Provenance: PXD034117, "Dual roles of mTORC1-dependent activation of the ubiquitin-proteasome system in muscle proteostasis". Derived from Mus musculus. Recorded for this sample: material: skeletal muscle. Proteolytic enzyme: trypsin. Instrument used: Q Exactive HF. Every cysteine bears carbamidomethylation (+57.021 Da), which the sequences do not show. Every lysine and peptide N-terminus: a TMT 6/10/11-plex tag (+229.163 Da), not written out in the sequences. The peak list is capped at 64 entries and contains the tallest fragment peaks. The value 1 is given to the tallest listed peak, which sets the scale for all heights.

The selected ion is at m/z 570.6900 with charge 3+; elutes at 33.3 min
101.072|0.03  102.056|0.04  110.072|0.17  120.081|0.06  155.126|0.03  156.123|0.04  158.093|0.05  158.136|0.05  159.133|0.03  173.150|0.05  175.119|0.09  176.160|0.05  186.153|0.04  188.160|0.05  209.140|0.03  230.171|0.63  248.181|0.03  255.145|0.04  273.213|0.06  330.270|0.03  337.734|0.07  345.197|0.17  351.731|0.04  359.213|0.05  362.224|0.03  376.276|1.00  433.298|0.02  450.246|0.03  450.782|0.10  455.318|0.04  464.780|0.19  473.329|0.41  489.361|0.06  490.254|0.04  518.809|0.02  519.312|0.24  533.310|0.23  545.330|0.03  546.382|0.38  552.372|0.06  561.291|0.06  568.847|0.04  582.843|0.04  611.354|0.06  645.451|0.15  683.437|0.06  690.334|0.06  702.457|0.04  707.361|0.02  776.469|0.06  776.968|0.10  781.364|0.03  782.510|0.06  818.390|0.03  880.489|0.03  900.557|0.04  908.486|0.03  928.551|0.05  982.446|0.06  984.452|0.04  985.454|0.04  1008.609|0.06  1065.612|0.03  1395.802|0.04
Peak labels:
ion	m/z
y1+ +K	376.28
y2+ +L	489.36
y3+ +G	546.38
y4+ +V	645.45
y5+ +H	782.51
y7+ +PE	1008.61
y8++ +K	683.44
b1+ +D	345.20
b2+ +K	702.46
b2++	351.73
b4+ +PE	928.55
b4++	464.78
b5+ +H	1065.61
b5++	533.31
b6++ +V	582.84
b7++ +G	611.35
a4+	900.56
KP internal	455.32
imm. E	102.06
imm. H	110.07
tag ion	230.17
Candidates:
#1 DKPEHVGLK (0.99)
Cleavages seen: 7 of 8; Observed mass: 1709.048 Da; Order not fixed by the main ion series: P3-E4